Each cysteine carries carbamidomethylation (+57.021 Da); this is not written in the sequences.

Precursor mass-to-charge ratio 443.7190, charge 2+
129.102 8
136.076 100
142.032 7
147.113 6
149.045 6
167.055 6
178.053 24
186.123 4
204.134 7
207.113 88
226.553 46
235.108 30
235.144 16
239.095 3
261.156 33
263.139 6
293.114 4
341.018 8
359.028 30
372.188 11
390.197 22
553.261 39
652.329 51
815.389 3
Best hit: AYVYEGGK (prob. 99%)
Calculated mass: 885.4232 Da
Precursor mass error: +0.2 ppm
Matched intensity: 77%
Bond coverage: 7 of 7
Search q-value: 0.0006
Taxon: Fervidobacterium gondwanense
Measured neutral mass: 885.423 Da
Peak labels:
147.113: y1 +K
204.134: y2 +G
261.156: y3 +G
390.197: y4 +E
553.261: y5 +Y
652.329: y6 +V
815.389: y7 +Y
235.108: b2 +AY
129.102: y1-H2O
186.123: y2-H2O
372.188: y4-H2O
207.113: a2
235.144: YV-CO internal
263.139: YV internal
293.114: YE internal
136.076: immonium Y

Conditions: Sampled organism(s): Fervidobacterium gondwanense DSM 13020. Recorded for this sample: strain: DSM 13020; genome: CP126501. The digest was prepared with trypsin. The data come from Orbitrap Exploris 480.